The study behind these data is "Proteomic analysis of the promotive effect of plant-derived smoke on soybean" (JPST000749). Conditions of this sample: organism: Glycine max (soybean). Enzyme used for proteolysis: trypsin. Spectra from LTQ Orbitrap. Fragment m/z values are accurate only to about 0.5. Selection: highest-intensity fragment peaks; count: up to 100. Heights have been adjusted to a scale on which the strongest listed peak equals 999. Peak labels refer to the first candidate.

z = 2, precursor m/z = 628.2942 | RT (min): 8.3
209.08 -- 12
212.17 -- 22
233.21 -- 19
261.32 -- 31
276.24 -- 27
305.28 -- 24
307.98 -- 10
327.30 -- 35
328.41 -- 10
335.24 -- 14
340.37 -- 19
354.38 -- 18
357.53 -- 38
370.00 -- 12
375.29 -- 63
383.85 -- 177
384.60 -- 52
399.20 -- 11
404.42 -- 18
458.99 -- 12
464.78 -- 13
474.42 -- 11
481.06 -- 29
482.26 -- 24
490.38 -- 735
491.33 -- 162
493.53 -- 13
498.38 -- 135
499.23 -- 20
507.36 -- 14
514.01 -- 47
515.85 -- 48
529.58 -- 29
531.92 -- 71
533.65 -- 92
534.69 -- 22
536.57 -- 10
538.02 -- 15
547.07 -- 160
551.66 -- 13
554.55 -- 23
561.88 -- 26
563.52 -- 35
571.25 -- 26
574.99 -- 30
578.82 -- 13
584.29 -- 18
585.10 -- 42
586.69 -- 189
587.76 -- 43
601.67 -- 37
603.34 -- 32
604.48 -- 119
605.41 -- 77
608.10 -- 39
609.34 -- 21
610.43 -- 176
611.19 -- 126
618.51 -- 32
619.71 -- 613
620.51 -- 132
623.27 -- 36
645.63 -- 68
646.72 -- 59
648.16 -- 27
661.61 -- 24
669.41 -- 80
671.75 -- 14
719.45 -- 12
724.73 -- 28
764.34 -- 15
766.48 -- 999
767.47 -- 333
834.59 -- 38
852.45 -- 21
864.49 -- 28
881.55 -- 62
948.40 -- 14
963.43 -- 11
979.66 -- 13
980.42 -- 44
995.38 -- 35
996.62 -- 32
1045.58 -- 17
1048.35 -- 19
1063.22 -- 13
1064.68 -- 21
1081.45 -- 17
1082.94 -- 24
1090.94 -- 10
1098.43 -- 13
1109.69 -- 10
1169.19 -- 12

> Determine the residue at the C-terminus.
R, arginine.

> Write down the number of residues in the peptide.
It has 10 residues.

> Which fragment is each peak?
* 261.32 = b2
* 276.24 = y2
* 375.29 = b3
* 383.85 = y6²⁺
* 490.38 = b4
* 491.33 = b4 M+1
* 498.38 = y8²⁺
* 547.07 = y9²⁺
* 619.71 = p-H2O²⁺
* 669.41 = y5
* 766.48 = y6
* 767.47 = y6 M+1
* 852.45 = b7
* 864.49 = y7-NH3
* 881.55 = y7
* 980.42 = b8

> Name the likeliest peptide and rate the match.
YPNDPHQQTR - 0.99

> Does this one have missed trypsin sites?
No site was missed.